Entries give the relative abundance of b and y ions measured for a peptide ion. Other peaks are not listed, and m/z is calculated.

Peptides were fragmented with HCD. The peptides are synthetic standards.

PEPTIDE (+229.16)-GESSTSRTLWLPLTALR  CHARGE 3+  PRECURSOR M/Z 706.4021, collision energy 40
175.119	100	y1
287.192	5	b1
288.203	8	y2
335.716	6	y6++
359.240	7	y3
416.234	14	b2
460.288	12	y4
467.743	17	b7++
503.266	10	b3
518.267	6	b8++
573.372	9	y5
574.809	22	b9++
590.298	14	b4
667.849	59	b10++
670.425	100	y6
691.346	20	b5
713.930	5	y12++
724.391	76	b11++
764.454	2	y13++
772.917	15	b12++
778.378	13	b6
783.509	34	y7
807.970	4	y14++
829.459	24	b13++
851.486	21	y15++
879.983	22	b14++
915.502	16	b15++
916.007	9	y16++
969.588	39	y8
972.044	23	b16++
1082.672	22	y9
1148.611	4	b9
1183.720	25	y10
1334.690	4	b10
1447.774	5	b11

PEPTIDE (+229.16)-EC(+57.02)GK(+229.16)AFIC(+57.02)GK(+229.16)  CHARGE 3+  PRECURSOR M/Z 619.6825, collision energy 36
353.710	4	y4++
359.213	52	b1
376.276	38	y1
433.297	40	y2
467.265	32	b4++
502.784	48	b5++
519.243	11	b2
576.318	94	b6++
593.328	100	y3
632.860	59	b7++
641.391	9	y7++
669.902	26	y8++
706.412	48	y4
712.875	15	b8++
741.386	9	b9++
749.917	60	y9++
853.480	38	y5
924.517	27	y6
933.523	6	b4
1151.628	9	b6
1264.712	6	b7

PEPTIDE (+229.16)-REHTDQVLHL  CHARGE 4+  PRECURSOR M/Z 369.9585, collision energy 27
132.102	6	y1
218.129	5	b3+++
241.160	1	y4++
251.812	3	b4+++
258.161	8	b2++
269.161	34	y2
290.154	31	b5+++
326.690	35	b3++
332.840	3	b6+++
377.214	6	b4++
382.245	27	y3
434.727	100	b5++
481.313	10	y4
498.757	41	b6++
515.314	3	b2
548.291	14	b7++
604.833	3	b8++
609.372	2	y5

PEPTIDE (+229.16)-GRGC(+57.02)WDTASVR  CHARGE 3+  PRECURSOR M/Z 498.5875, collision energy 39
175.119	70	y1
222.150	9	b2++
250.661	4	b3++
274.187	6	y2
287.192	2	b1
330.676	5	b4++
361.219	15	y3
423.716	4	b5++
432.257	22	y4
481.229	100	b6++
500.314	10	b3
531.753	26	b7++
533.304	63	y5
567.272	29	b8++
610.788	36	b9++
648.331	26	y6
660.322	7	b10++
834.410	5	y7
961.451	1	b6
994.441	1	y8
1051.463	2	y9

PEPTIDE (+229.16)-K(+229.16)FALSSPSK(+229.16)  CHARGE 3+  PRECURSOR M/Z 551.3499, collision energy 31
280.684	31	y3++
294.218	11	b1++
324.200	7	y4++
367.752	15	b2++
376.276	24	y1
403.270	63	b3++
459.812	72	b4++
463.308	16	y2
503.328	65	b5++
546.845	100	b6++
560.361	83	y3
587.428	2	b1
638.887	7	b8++
647.393	32	y4
734.425	51	y5
805.534	5	b3
847.509	20	y6
918.618	10	b4
1005.650	8	b5
1065.614	7	y8
1092.682	11	b6

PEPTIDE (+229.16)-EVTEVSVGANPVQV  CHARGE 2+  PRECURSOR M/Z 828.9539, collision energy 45
118.086	5	y1
246.145	8	y2
359.213	51	b1
458.281	35	b2
559.329	33	b3
688.371	100	b4
787.440	40	b5
874.472	37	b6
973.540	4	b7
1030.562	8	b8
1101.599	4	b9

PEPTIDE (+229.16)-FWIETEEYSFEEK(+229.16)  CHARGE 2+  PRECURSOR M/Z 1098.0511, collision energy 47
376.276	17	y1
377.239	100	b1
505.318	9	y2
563.318	39	b2
634.361	3	y3
676.402	11	b3
781.429	2	y4
805.445	8	b4
868.461	2	y5
906.492	2	b5
1031.525	1	y6
1035.535	2	b6
1164.578	1	b7

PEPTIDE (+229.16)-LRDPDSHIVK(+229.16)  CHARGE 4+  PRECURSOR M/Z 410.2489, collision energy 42
250.181	8	b2++
307.695	47	b3++
343.254	6	b1
356.221	4	b4++
376.276	84	y1
413.735	100	b5++
457.251	26	b6++
475.344	81	y2
499.355	3	b2
525.780	7	b7++
588.428	11	y3
614.382	7	b3
826.462	11	b5
913.494	7	b6

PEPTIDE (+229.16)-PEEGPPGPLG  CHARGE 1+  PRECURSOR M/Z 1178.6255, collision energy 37
189.123	3	y2
286.176	18	y3
327.223	3	b1
343.198	9	y4
440.250	36	y5
456.266	74	b2
537.303	83	y6
585.308	90	b3
594.325	5	y7
642.330	100	b4
739.382	50	b5
836.435	8	b6
893.457	30	b7
1103.593	4	b9

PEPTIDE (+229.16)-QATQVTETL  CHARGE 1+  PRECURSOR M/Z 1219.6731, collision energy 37
233.150	6	y2
358.229	93	b1
429.266	60	b2
530.314	56	b3
658.372	100	b4
757.441	35	b5
858.488	19	b6
987.531	11	b7

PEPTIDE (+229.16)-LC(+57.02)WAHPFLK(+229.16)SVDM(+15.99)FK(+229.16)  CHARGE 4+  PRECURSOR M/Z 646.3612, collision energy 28
376.276	8	y1
449.234	78	b5++
503.285	3	b2
523.344	5	y2
537.979	8	b9+++
562.662	100	y10+++
566.990	5	b10+++
571.294	8	b7++
600.013	16	b11+++
608.348	11	y11+++
627.836	5	b8++
638.355	41	b12+++
664.886	8	y7++
670.380	14	y3
689.364	5	b3
721.428	11	y8++
760.401	38	b4
785.406	11	y4
794.962	5	y9++
843.489	70	y10++
897.460	24	b5

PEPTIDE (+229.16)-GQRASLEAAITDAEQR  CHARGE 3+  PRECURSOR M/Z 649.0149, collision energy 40
175.119	54	y1
286.179	13	b3++
287.192	5	b1
303.178	82	y2
321.698	3	b4++
365.214	8	b5++
415.250	7	b2
421.756	6	b6++
432.220	4	y3
486.277	73	b7++
503.257	100	y4
521.796	58	b8++
557.314	94	b9++
613.856	28	b10++
618.284	20	y5
642.388	6	b4
664.380	11	b11++
719.332	58	y6
721.894	90	b12++
729.421	2	b5
757.412	15	b13++
821.934	10	b14++
832.416	27	y7
842.505	3	b6
903.453	25	y8
971.547	14	b7
974.490	30	y9
1042.584	11	b8
1103.533	14	y10
1113.621	24	b9
1216.617	6	y11
1226.705	4	b10
1303.649	7	y12
1374.686	7	y13
1442.780	2	b12